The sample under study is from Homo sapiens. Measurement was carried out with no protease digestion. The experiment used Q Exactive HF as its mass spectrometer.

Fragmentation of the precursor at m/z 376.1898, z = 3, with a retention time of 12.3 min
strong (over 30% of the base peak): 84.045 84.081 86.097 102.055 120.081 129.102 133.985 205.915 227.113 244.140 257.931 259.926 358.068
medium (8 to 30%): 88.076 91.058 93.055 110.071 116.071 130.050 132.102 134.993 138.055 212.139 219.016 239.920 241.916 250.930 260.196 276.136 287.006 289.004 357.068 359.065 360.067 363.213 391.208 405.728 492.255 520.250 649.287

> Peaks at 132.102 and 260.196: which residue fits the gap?
Gap of 128.094 observed, consistent with residue mass 128.095 for lysine (K).

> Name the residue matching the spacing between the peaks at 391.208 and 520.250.
The two peaks differ by 129.042; this matches glutamate (E), residue mass 129.043.

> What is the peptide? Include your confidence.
{"SRFEEAM(ox)KL": "secure"}

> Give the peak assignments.
132.102 y1
260.196 y2
244.140 b2
391.208 b3
520.250 b4
649.287 b5
227.113 b2-17
363.213 a3
492.255 a4
84.045 Imm-E-18
84.081 Imm-K-17
86.097 Imm-L/I
102.055 Imm-E
120.081 Imm-F

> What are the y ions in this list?
y1 and y2.